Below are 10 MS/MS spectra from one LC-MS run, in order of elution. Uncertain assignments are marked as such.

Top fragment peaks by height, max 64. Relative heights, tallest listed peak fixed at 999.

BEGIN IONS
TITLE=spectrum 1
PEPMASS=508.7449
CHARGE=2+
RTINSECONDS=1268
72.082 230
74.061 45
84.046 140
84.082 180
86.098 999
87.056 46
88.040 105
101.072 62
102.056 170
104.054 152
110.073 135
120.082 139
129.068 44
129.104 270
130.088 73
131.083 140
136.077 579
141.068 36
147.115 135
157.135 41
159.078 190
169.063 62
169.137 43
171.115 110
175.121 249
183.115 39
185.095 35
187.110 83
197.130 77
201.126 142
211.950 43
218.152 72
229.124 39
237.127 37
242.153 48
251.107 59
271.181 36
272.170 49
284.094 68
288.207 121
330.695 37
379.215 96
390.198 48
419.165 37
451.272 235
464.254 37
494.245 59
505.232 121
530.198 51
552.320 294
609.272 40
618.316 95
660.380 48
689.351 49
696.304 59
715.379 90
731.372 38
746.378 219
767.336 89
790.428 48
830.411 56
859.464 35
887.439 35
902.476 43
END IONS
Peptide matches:
- EGDYTYLR 99%
Share of listed intensity explained: 48%
Protein: FACT complex subunit SPT16 (SUPT16H, Q9Y5B9)
Order taken from the database: none
Peak annotations: 74.061 imm T; 84.046 imm E-H2O; 86.098 imm L/I; 88.040 imm D; 102.056 a1; 136.077 imm Y; 159.078 a2; 169.063 b2-H2O; 175.121 y1; 271.181 y2-NH3; 284.094 b3-H2O; 288.207 y2; 451.272 y3; 552.320 y4; 715.379 y5; 830.411 y6; 887.439 y7

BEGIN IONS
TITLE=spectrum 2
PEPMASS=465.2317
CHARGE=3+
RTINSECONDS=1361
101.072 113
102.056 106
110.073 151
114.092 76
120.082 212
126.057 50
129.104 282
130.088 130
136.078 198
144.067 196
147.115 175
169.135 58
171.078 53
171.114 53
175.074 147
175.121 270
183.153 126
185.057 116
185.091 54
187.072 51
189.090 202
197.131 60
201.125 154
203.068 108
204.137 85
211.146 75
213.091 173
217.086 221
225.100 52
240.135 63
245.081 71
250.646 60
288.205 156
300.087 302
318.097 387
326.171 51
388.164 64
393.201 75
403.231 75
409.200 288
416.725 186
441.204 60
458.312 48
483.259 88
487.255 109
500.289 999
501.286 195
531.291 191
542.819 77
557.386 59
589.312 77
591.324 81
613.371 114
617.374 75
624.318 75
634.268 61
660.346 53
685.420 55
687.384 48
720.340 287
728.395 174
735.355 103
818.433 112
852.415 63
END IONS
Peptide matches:
- DTPDIDIHGPEGK 90%
Share of listed intensity explained: 20%
Protein: Neuroblast differentiation-associated protein AHNAK (AHNAK, Q09666)
Order taken from the database: D1-T2, P3-D4, D6-I7, G9-E11
Peak annotations: 102.056 imm E; 110.073 imm H; 129.104 y1-H2O; 130.088 y1-NH3; 147.115 y1; 189.090 a2; 204.137 y2; 217.086 b2; 483.259 y9++; 487.255 y5; 589.312 y11++; 624.318 y6; 852.415 y8

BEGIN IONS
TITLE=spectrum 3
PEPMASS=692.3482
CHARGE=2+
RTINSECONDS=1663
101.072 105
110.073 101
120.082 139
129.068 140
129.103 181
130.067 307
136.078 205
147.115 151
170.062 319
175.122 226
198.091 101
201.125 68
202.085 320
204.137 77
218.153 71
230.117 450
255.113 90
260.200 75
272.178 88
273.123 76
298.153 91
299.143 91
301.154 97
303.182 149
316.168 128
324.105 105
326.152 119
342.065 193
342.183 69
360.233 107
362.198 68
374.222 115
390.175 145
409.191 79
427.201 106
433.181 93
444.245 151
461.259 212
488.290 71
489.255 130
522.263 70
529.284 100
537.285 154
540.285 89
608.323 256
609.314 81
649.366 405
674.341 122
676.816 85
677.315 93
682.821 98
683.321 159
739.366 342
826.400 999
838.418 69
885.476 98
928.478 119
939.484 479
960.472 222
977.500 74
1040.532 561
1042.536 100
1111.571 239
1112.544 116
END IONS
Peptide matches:
- GAGSATLSMAYAGAR 99%
Share of listed intensity explained: 42%
Protein: Malate dehydrogenase, mitochondrial (MDH2, P40926)
Order taken from the database: G1-A2, G3-S4, G13-A14
Peak annotations: 101.072 a2; 129.068 b2; 136.078 imm Y; 175.122 y1; 201.125 internal LS; 255.113 b4-H2O; 273.123 b4; 303.182 y3; 326.152 b5-H2O; 374.222 y4; 427.201 b6-H2O; 537.285 y5; 540.285 b7-H2O; 608.323 y6; 739.366 y7; 826.400 y8; 939.484 y9; 1040.532 y10; 1111.571 y11

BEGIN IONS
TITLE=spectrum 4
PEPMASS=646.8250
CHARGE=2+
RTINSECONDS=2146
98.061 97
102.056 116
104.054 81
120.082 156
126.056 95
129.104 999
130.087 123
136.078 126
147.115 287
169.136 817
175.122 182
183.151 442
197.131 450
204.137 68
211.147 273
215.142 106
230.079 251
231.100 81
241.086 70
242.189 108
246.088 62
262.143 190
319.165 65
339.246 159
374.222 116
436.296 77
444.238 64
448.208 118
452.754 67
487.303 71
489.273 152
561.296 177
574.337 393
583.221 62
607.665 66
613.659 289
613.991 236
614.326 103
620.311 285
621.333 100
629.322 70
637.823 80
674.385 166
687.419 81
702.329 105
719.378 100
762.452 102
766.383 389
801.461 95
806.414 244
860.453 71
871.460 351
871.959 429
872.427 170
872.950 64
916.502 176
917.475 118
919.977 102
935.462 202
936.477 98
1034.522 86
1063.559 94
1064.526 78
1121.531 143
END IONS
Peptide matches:
- DNFDNISLAQR 90%
Share of listed intensity explained: 15%
Protein: Clathrin heavy chain 1 (CLTC, Q00610)
Order taken from the database: D1-N2, A9-Q10
Peak annotations: 120.082 imm F; 175.122 y1; 230.079 b2; 374.222 y3; 487.303 y4; 574.337 y5; 637.823 p-H2O++; 687.419 y6; 801.461 y7; 916.502 y8; 1063.559 y9

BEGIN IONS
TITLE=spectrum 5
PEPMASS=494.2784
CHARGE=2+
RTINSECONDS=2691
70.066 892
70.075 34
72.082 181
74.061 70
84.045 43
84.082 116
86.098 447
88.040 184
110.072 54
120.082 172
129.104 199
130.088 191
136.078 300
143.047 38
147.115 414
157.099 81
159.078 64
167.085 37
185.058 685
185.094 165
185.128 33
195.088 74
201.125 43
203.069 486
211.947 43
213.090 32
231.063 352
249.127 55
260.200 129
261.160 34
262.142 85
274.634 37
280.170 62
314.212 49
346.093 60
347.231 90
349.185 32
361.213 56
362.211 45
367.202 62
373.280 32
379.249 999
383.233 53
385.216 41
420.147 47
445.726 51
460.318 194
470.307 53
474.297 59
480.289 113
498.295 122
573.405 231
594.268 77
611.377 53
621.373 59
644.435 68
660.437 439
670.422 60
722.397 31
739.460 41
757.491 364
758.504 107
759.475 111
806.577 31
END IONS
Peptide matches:
- DDPSLSLIK 99%
Share of listed intensity explained: 64%
Protein: Dolichyl-diphosphooligosaccharide--protein glycosyltransferase 48 kDa subunit (DDOST, P39656)
Order taken from the database: S6-L7
Peak annotations: 70.066 imm P; 84.082 imm K-NH3; 86.098 imm L/I; 88.040 a1; 129.104 y1-H2O; 130.088 y1-NH3; 147.115 y1; 157.099 internal PS-CO; 167.085 internal PS-H2O; 185.094 internal PS; 201.125 internal SL; 203.069 a2; 213.090 internal DP; 231.063 b2; 260.200 y2; 314.212 internal LSL; 379.249 y7++; 460.318 y4; 498.295 internal PSLSL; 573.405 y5; 660.437 y6; 757.491 y7

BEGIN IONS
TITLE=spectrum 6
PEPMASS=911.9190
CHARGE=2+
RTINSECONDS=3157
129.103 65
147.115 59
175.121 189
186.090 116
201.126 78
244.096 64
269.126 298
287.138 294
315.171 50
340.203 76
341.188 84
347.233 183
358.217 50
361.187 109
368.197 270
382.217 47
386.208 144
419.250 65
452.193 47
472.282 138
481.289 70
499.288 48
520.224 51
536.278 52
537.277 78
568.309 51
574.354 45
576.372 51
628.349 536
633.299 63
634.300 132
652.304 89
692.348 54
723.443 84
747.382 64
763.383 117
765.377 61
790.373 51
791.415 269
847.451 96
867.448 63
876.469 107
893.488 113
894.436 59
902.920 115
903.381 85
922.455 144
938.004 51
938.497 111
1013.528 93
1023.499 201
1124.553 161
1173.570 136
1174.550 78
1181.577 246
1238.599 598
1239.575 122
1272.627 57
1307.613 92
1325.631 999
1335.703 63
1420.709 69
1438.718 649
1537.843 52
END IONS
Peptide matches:
- ENFC(cam)VC(cam)HLATGDMLR 90%
Share of listed intensity explained: 12%
Protein: Adenylate kinase 2, mitochondrial (AK2, P54819)
Order taken from the database: E1-N2, F3-C4, T10-D12, M13-L14
Peak annotations: 175.121 y1; 244.096 b2; 419.250 y3; 692.348 y6; 763.383 y7; 790.373 y13++; 876.469 y8; 902.920 p-H2O++; 1013.528 y9; 1173.570 y10; 1272.627 y11

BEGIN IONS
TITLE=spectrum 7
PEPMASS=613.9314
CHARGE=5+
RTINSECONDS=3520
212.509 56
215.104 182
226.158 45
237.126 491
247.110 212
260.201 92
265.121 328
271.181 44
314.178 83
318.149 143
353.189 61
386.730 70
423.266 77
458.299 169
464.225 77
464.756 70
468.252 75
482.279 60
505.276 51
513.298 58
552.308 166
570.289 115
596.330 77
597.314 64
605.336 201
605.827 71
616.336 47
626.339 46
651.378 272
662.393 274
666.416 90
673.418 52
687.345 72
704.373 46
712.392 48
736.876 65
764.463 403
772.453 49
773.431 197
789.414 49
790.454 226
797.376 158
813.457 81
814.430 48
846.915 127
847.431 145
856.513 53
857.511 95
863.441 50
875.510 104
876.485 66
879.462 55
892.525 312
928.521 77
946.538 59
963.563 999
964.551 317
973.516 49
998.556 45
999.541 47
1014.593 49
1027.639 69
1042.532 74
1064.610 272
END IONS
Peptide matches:
- DVVK(carb)VGAVDADKHHSLGGQYGVQGFPTIK 35%
Peak annotations: 215.104 b2; 260.201 y2; 314.178 b3; 386.730 y7-H2O++; 458.299 y4; 468.252 b4-NH3; 662.393 y6; 712.392 b7; 772.453 y7-H2O; 773.431 y7-NH3; 790.454 y7; 928.521 y9-H2O; 946.538 y9

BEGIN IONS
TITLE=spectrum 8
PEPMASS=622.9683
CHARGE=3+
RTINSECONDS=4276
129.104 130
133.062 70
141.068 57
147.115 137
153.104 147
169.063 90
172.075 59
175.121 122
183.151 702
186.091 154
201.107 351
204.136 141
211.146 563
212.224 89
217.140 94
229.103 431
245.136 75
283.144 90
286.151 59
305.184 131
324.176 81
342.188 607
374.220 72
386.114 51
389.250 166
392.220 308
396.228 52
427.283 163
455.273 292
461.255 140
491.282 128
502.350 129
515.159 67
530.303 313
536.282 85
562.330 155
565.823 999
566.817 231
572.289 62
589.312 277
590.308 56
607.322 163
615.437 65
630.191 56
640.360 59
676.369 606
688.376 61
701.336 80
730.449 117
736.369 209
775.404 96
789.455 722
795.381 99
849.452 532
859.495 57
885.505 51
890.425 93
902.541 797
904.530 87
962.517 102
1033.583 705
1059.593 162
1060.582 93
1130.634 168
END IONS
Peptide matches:
- N(deam)GVQAMVEFDSVQSAQR 70%
- NGVQ(deam)AMVEFDSVQSAQR 5%
Peak annotations under the best match: 175.121 y1; 286.151 y2-NH3; 374.220 y3; 461.255 y4; 572.289 y5-NH3; 589.312 y5; 688.376 y6; 701.336 b7; 775.404 y7; 890.425 y8

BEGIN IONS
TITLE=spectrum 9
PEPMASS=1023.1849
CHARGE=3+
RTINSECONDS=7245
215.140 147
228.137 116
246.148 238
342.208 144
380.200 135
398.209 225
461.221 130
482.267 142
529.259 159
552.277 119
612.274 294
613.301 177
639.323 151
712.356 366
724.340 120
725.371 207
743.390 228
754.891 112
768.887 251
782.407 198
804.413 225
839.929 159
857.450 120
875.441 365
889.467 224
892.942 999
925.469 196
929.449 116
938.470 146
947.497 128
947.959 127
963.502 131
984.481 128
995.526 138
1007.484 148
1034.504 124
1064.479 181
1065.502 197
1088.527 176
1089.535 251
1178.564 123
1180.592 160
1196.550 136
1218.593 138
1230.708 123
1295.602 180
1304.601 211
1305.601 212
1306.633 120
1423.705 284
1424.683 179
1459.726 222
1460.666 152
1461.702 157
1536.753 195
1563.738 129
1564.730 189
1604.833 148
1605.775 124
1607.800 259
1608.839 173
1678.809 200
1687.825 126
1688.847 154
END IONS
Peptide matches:
- FNQAIAHPGEMVGALAAQSLGEPATQMTLN 90%
Share of listed intensity explained: 38%
Protein: DNA-directed RNA polymerase II subunit RPB1 (POLR2A, P24928)
Order taken from the database: F1-A4, I5-H7, P8-E10, G13-A14, Q18-E22, P23-T28, L29-N30
Peak annotations: 228.137 y2-H2O; 246.148 y2; 398.209 internal PATQ; 461.221 b4; 639.323 b12-H2O++; 712.356 b14++; 768.887 b15++; 782.407 b7; 804.413 b16++; 839.929 b17++; 875.441 y8; 938.470 b19-H2O++; 1065.502 b10; 1088.527 b22-NH3++; 1178.564 b11-H2O; 1196.550 b11; 1295.602 b12; 1423.705 b14; 1459.726 b29-NH3++; 1536.753 b15; 1607.800 b16; 1678.809 b17

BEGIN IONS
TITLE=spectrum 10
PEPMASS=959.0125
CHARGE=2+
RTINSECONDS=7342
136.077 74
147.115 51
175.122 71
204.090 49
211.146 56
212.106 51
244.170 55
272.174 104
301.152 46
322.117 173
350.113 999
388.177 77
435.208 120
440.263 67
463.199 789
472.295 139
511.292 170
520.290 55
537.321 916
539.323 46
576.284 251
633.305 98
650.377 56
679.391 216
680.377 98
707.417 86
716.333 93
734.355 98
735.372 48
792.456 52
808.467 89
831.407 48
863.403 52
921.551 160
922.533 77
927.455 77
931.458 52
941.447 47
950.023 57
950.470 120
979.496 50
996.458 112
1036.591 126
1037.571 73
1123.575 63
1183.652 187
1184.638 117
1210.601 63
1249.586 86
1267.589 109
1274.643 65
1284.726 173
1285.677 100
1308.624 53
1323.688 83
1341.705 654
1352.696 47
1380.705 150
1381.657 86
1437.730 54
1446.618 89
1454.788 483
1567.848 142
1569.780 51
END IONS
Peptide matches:
- DN(-nh3)HLLGTFDLTGIPPAPR 70%
Peak annotations: 175.122 y1; 211.146 internal IP; 272.174 y2; 322.117 a3; 350.113 b3; 440.263 y4; 463.199 b4; 520.290 y5-NH3; 537.321 y5; 576.284 b5; 633.305 b6; 707.417 y7; 716.333 b7-H2O; 734.355 b7; 808.467 y8; 863.403 b8-H2O; 921.551 y9; 950.470 p-NH3++; 996.458 b9; 1036.591 y10; 1183.652 y11; 1210.601 b11; 1249.586 b12-H2O; 1267.589 b12; 1284.726 y12; 1323.688 y13-H2O; 1341.705 y13; 1352.696 a13; 1380.705 b13; 1454.788 y14

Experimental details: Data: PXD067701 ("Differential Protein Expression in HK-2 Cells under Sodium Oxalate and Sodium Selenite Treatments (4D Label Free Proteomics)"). Material from Homo sapiens was analysed. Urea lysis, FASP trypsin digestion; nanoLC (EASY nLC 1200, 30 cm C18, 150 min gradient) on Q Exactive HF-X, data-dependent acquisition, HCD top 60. Experimental condition: strain: HK-2; material: cells; treatment: sodium oxalate. Proteins were cut into peptides with trypsin. Which fragmentation method? HCD.